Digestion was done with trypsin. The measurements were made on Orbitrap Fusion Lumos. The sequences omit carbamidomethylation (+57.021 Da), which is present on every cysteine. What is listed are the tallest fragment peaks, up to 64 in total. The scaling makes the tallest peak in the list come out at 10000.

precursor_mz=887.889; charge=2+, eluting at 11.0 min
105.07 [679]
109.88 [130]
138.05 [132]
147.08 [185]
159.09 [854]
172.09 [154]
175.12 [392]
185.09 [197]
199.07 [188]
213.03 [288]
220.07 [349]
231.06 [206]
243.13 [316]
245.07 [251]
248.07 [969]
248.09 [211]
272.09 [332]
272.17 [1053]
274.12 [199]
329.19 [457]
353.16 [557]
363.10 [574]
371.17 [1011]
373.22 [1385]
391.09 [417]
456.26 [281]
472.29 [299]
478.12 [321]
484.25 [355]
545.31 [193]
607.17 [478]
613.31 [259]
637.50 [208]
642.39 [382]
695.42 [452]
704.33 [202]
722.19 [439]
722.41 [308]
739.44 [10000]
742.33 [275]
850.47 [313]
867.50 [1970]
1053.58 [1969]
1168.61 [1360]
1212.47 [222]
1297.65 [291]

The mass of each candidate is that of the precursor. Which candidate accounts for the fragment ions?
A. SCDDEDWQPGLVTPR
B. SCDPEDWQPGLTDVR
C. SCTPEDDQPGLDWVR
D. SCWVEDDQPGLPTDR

SCDDEDWQPGLVTPR, option A. Match counts for b and y ions: 15 for A, 3 for B, 2 for C and 2 for D.

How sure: 0.99
Peak identities: y7+ (739.44), y8+ (867.50), y9+ (1053.58), y3+ (373.22), y10+ (1168.61), y2+ (272.17), b2+ (248.07), Imm-W (159.09), b3+ (363.10), b5+ (607.17), b6+ (722.19), int. CDD (391.09), y1+ (175.12), y6+ (642.39), a2+ (220.07), b4+ (478.12), y8-NH3+ (850.47), y7-NH3+ (722.41), y4+ (472.29), y11+ (1297.65), int. DE (245.07), int. DD (231.06)